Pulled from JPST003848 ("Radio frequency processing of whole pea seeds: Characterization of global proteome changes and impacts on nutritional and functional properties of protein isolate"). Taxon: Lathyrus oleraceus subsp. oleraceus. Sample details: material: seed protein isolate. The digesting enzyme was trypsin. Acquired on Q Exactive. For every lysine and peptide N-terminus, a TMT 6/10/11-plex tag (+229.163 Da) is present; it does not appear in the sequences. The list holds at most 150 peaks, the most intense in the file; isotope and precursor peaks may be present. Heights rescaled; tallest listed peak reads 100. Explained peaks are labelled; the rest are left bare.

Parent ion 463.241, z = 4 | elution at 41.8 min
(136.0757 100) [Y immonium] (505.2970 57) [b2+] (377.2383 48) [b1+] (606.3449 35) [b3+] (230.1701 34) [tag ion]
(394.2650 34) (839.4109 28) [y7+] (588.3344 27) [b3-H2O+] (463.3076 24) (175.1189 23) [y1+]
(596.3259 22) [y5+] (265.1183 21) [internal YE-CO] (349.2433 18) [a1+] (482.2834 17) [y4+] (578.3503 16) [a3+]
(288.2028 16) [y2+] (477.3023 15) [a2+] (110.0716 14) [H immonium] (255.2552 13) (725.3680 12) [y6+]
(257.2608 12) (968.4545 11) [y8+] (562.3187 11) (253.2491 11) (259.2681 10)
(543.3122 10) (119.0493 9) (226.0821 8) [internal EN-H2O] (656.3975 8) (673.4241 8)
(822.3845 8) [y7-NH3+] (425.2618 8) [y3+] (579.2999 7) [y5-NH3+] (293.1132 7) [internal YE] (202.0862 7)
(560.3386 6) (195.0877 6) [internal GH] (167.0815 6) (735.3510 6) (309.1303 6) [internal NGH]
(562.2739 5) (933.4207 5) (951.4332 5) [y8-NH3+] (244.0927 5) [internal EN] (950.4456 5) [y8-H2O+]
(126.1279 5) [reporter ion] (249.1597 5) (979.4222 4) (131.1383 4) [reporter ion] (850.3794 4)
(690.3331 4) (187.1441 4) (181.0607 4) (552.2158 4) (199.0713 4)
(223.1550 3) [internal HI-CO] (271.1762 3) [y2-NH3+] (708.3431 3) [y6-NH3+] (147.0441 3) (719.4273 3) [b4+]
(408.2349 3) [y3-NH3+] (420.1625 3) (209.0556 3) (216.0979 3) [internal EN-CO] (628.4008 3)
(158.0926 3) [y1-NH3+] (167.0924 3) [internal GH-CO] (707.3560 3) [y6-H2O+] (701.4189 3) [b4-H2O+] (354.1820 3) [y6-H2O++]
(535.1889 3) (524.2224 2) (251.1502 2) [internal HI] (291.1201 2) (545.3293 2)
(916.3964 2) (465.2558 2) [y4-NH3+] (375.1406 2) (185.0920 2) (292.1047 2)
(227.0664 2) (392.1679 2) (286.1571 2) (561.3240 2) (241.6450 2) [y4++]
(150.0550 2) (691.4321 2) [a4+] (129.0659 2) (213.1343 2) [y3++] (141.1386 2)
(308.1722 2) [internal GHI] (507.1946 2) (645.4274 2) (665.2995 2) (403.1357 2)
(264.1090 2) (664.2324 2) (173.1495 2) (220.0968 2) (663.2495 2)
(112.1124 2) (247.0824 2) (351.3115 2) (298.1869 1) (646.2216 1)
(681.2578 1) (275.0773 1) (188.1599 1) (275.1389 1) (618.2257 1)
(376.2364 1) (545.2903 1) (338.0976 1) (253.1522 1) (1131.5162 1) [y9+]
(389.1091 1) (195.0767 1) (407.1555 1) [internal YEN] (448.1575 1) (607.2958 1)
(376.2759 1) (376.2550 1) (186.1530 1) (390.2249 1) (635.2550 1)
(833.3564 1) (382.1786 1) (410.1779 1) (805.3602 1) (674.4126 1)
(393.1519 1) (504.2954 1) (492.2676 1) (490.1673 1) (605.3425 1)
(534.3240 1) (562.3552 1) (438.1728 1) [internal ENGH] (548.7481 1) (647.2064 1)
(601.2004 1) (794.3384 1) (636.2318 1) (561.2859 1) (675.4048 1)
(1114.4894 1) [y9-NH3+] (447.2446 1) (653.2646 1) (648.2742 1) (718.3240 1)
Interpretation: FQTLYENENGHIR
Certainty: 99%
Mods: only the fixed ones | Molecular formula: C79[13C]4H125N22[15N]O25 | Monoisotopic mass: 1848.9322 Da | Observed mass: 1848.935 Da